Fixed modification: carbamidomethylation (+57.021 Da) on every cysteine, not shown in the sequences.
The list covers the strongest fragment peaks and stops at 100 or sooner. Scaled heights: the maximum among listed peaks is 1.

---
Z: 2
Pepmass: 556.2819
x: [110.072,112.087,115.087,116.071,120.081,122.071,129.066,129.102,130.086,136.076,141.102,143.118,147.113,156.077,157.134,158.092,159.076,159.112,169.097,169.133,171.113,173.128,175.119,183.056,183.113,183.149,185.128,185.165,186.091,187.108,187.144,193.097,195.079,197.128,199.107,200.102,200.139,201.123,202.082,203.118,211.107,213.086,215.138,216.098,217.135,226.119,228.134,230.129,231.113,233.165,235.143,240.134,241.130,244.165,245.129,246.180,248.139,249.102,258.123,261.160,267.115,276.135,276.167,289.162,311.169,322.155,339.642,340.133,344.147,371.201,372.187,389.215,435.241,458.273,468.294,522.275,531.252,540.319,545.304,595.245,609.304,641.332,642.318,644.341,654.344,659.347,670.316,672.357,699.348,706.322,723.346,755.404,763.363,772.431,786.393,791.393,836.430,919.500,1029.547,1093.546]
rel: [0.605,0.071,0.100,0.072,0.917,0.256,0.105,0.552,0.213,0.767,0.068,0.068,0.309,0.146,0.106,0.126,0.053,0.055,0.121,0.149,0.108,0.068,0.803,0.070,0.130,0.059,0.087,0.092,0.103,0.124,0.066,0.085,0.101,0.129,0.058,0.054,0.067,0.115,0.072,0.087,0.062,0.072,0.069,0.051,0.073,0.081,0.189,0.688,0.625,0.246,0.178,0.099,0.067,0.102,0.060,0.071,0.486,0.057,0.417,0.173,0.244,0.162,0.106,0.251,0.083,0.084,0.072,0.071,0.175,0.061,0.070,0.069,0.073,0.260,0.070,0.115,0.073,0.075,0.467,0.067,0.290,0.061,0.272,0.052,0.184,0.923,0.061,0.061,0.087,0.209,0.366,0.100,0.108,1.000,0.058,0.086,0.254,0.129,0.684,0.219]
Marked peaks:
175.119: y1+
322.155: y2+
435.241: y3+
522.275: y4+
609.304: y5+
723.346: y6+
836.430: y7+
276.135: b2+
389.215: b3+
158.092: y1-NH3+
458.273: y4-CH4SO+
545.304: y5-CH4SO+
659.347: y6-CH4SO+
706.322: y6-NH3+
772.431: y7-CH4SO+
919.500: y8-CH4SO+
258.123: b2-H2O+
248.139: a2+
112.087: immonium R-NH3
120.081: immonium F
Proposed peptide: QFLNSSIM[Oxidation]R [0.99]
Error: +0.1 ppm | Intensity explained: 38% | Backbone bonds with an ion: 7 of 8 | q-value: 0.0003 | Precursor neutral mass: 1110.549 Da | Residues whose order the peaks leave open: Q1-F2

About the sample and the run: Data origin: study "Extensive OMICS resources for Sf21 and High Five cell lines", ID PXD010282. Species listed for the study: Spodoptera frugiperda and Trichoplusia ni. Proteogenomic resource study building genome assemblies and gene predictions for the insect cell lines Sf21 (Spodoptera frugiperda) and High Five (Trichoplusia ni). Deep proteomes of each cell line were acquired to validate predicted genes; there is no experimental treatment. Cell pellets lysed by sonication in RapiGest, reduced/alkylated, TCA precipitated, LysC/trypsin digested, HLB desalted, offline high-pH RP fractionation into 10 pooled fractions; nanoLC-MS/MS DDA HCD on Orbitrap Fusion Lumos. The sample: strain: Sf21; material: cells; extract: tryptic peptides, high pH reversed-phase prefractionated; method: MaxQuant Andromeda peak list, HCD FTMS. Proteins were subjected to digestion with trypsin. Multiply charged fragments may be listed at their singly charged m/z, since the data were charge-deconvoluted.